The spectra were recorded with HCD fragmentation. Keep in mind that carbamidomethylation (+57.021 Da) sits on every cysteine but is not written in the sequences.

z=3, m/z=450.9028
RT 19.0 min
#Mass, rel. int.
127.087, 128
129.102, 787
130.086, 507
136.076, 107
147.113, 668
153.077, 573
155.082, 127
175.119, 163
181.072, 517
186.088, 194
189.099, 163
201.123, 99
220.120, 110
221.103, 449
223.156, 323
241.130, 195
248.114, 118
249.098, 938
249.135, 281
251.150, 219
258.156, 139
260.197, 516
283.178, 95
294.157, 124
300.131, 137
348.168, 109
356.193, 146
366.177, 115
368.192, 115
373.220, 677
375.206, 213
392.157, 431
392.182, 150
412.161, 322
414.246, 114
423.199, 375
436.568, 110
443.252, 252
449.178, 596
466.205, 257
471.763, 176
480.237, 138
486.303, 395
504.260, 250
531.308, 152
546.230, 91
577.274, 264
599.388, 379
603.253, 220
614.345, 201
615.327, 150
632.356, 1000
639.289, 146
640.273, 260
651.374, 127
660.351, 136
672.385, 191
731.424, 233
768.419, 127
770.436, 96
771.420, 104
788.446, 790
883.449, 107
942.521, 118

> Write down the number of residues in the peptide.
Its length is 12 residues.

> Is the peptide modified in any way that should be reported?
Yes, modified as follows: carbamylation on the N-terminus.

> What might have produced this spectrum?
(carb)-HLDGPGVTRPMK [0.99]

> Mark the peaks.
129.102,y1-H2O
130.086,y1-NH3
147.113,y1
153.077,a1
181.072,b1
294.157,b2
375.206,y3
414.246,GVTR internal
443.252,y8^2
466.205,b4
471.763,y9^2
480.237,b9-NH3^2
531.308,y4
614.345,y5-H2O
615.327,y5-NH3
632.356,y5
731.424,y6
770.436,y7-H2O
771.420,y7-NH3
788.446,y7
942.521,y9